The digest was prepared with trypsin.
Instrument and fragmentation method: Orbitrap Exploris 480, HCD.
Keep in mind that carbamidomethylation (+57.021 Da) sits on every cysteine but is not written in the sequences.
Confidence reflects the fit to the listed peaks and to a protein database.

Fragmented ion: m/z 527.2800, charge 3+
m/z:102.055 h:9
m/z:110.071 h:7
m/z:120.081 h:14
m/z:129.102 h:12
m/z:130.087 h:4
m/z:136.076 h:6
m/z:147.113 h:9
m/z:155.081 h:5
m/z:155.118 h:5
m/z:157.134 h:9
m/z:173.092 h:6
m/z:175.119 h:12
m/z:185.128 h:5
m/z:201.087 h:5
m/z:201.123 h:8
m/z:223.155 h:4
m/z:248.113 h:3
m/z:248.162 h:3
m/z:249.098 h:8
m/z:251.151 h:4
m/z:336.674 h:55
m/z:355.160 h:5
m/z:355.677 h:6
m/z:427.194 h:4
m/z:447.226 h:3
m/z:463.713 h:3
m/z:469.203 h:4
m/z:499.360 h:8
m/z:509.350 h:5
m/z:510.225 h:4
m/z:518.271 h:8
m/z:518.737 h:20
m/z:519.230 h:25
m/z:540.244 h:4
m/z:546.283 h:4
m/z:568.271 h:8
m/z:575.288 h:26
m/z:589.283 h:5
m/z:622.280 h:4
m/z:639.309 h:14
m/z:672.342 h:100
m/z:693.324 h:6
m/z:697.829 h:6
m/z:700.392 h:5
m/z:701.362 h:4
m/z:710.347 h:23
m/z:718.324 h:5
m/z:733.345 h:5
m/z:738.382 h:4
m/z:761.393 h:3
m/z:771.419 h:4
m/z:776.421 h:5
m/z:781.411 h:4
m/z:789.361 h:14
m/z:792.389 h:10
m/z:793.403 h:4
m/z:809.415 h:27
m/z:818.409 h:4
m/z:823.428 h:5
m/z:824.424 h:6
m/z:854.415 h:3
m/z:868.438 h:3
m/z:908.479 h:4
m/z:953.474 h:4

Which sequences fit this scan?
APEQNVAVVPGANSAR (confidence 98%)

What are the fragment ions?
y7 at 672.342, y7++ at 336.674, b8 at 809.415, y6 at 575.288, b7 at 710.347, b6 at 639.309, y1 at 175.119, b8-NH3 at 792.389, imm E at 102.055, y5 at 518.271, int(PEQNV) at 568.271, b7-NH3 at 693.324, int(PG) at 155.081, int(PEQ) at 355.160, b5 at 540.244, b6-NH3 at 622.280, int(PGANS) at 427.194, b9 at 908.479, int(PEQN) at 469.203, y4 at 447.226

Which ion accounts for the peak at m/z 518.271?
The annotation at m/z 518.271 is y5, which stands for the last 5 residues (ANSAR), charge 1+.